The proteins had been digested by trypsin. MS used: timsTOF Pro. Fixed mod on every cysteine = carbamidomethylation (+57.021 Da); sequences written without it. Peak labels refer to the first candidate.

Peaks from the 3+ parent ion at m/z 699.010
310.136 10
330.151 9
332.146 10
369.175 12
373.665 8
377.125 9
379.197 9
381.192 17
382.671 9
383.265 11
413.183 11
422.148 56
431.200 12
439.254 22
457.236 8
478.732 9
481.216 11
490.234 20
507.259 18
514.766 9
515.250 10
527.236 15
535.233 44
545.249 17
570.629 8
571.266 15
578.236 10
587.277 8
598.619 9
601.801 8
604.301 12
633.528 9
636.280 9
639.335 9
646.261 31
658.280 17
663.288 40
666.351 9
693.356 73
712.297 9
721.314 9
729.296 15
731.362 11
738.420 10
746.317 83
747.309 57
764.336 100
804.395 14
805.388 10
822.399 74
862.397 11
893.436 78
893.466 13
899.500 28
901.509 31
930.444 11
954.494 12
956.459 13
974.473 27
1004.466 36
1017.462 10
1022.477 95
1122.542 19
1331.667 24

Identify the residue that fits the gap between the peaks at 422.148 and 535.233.
A residue mass of 113.084, that of leucine or isoleucine (L/I), matches the observed gap of 113.085.

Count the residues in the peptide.
A total of 18 residues.

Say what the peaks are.
379.197 is y3 +TMK, 507.259 is y4 +Q, 693.356 is y6 +SV, 822.399 is y7 +E, 893.436 is y8 +A, 1022.477 is y9 +E, 666.351 is y12++ +PLV, 422.148 is b3 +CFN, 535.233 is b4 +I, 663.288 is b5 +Q, 764.336 is b6 +T, 974.473 is b8 +PL, 490.234 is y4-NH3, 804.395 is y7-H2O, 1004.466 is y9-H2O, 646.261 is b5-NH3, 747.309 is b6-NH3, 956.459 is b8-H2O, 439.254 is int PLVE, 457.236 is int NIQT, 639.335 is int PLVEAE

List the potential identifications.
CFNIQTPLVEAESVQTMK 99%